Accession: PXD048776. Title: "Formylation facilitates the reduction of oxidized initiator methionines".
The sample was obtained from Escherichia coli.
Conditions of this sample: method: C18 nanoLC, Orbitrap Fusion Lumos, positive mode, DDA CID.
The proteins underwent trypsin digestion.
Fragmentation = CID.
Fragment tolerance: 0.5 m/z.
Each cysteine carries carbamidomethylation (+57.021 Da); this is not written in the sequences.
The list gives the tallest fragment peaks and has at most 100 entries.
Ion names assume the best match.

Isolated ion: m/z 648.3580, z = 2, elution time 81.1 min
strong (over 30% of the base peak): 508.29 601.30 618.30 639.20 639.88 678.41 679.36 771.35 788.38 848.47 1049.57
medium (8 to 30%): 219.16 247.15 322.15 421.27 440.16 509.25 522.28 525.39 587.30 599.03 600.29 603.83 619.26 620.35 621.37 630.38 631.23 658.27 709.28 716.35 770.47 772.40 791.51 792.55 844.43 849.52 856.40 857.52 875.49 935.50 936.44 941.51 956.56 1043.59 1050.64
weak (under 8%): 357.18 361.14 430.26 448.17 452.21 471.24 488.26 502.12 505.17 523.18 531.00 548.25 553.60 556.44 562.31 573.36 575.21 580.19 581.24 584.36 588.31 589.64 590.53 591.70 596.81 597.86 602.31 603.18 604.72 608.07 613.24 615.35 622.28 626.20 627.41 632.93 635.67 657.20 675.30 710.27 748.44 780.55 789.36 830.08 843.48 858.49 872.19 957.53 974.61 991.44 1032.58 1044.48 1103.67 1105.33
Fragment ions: y2 +FR at 322.15, y3 +V at 421.27, y4 +S at 508.29, y5 +I at 621.37, y6 +G at 678.41, y7 +L at 791.51, y8 +G at 848.47, y9 +S at 935.50, y10 +N at 1049.57, y10²⁺ at 525.39, y11²⁺ +F at 599.03, b2 +VF at 247.15, b3 +N at 361.14, b4 +S at 448.17, b5 +G at 505.17, b6 +L at 618.30, b7 +G at 675.30, b8 +I at 788.38, b9 +S at 875.49, b10 +V at 974.61, y10-NH3 at 1032.58, b4-H2O at 430.26, b5-NH3 at 488.26, b6-H2O at 600.29, b6-NH3 at 601.30, b7-NH3 at 658.27, b8-H2O at 770.47, b8-NH3 at 771.35, b9-H2O at 857.52, b10-H2O at 956.56, b11-H2O at 1103.67, a2 at 219.16, precursor-H2O²⁺ at 639.20, y4 13C at 509.25, b6-NH3 13C at 602.31, b6 13C at 619.26, y5 13C at 622.28, y6 13C at 679.36, b8-NH3 13C at 772.40, b8 13C at 789.36, y7 13C at 792.55, y8 13C at 849.52, y9 13C at 936.44, y10 13C at 1050.64
Interpretation: VFNSGLGISVFR
Probability correct: 99%
Modified residues: none | Calculated monoisotopic mass: 1294.7034 Da | Mass error: -1.5 ppm | Intensity explained: 67% | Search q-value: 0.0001 | Precursor neutral mass: 1294.701 Da | Order taken from the database: F11-R12